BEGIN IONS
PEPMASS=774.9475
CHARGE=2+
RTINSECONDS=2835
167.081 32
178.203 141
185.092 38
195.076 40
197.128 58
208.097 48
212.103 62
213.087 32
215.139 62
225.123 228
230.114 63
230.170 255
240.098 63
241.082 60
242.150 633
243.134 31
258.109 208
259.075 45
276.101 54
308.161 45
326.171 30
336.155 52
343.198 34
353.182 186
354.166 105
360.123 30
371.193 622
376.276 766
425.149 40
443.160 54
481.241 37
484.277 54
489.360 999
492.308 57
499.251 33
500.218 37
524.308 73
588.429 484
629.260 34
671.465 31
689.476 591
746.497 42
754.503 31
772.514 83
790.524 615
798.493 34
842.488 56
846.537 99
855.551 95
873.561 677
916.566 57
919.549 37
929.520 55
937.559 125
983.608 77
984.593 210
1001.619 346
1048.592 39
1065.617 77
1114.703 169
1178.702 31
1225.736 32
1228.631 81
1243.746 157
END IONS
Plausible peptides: {"IQELQM(+15.99)TTVLK(+229.16)": "99%"}
Molecular formula: C65[13C]4H122N15[15N]O21S
Mass error: +0.6 ppm
Share of listed intensity explained: 81%
Bonds covered: 9 of 10
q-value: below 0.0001
Source protein: Threonine synthase-like 2 (Thnsl2, Q80W22)
Neutral mass: 1547.880 Da
Stretches of unproven order: I1-Q2
Identified fragments:
EL-CO internal: 215.139
b2-NH3: 225.123
QE-CO internal: 230.114
whole tag: 230.170
QE-H2O internal: 240.098
b2: 242.150
EL internal: 243.134
QE internal: 258.109
QM(+15.99) internal: 276.101
a3: 343.198
b3-H2O: 353.182
b3-NH3: 354.166
b3: 371.193
y1: 376.276
b4: 484.277
y2: 489.360
QELQ internal: 499.251
y7-H2O 2+: 524.308
y3: 588.429
y4-H2O: 671.465
y4: 689.476
y5-H2O: 772.514
y5: 790.524
y6-CH4SO: 873.561
y6-H2O: 919.549
y6: 937.559
y7-CH4SO: 1001.619
y7-NH3: 1048.592
y7: 1065.617
y8-CH4SO: 1114.703
y8: 1178.702
y9-CH4SO: 1243.746

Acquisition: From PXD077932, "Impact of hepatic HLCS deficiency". The biological source of the sample is Mus musculus. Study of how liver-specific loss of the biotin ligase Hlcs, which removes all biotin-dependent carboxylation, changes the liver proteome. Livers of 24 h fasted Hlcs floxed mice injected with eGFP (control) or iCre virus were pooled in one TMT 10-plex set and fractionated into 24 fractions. Recorded for this sample: run type: fraction series; material: liver; genotype: Hlcs floxed; time: 24 h fasted; tmt mix: eGFP-injected control and iCre-injected Hlcs liver knockout; fraction: 15. For digestion, trypsin was used. Acquisition: HCD on Orbitrap Fusion Lumos.